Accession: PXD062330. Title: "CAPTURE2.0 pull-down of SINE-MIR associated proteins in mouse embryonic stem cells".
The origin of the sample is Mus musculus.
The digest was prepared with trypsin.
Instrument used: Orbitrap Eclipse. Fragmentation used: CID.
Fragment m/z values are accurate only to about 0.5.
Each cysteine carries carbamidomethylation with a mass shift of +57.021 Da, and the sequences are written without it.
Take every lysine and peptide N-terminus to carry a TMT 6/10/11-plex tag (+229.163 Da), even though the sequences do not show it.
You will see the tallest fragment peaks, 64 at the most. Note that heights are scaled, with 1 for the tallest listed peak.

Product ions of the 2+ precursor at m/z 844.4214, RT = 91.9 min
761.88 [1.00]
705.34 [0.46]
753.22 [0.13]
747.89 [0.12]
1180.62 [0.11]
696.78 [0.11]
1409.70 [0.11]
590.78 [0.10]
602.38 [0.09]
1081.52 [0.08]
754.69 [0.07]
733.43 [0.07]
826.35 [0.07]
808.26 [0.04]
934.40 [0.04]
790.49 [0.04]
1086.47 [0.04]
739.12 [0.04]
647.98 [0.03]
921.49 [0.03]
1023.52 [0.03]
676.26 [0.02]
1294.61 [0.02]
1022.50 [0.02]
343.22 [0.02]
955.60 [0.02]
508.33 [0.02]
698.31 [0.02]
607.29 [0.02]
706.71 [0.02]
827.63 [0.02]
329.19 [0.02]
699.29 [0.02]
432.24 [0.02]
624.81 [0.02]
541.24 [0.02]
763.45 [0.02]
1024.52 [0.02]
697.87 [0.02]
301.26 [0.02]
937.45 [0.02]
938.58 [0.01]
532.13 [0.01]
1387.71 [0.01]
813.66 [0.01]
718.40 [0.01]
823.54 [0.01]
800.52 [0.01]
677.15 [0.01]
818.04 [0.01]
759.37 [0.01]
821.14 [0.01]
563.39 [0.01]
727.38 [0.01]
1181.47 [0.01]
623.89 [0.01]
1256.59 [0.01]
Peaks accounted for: y_4 at 508.33; y_5 +V at 607.29; y_8 +NSF at 955.60; y_9 +M at 1086.47; b_4 at 602.38; b_5 +M at 733.43; b_7 +NS at 934.40; b_8 +F at 1081.52; b_9 +V at 1180.62; b_10 +N at 1294.61; b_11 +D at 1409.70; a_5 at 705.34; b_9 isotope at 1181.47
Putative peptide: AMGIMNSFVNDIF 0.99
Intensity explained: 33% | Cleavages seen: 7 of 12 | Termini: one end was not made by the enzyme | Order not shown by the fragments: A1-I4, N6-S7, I12-F13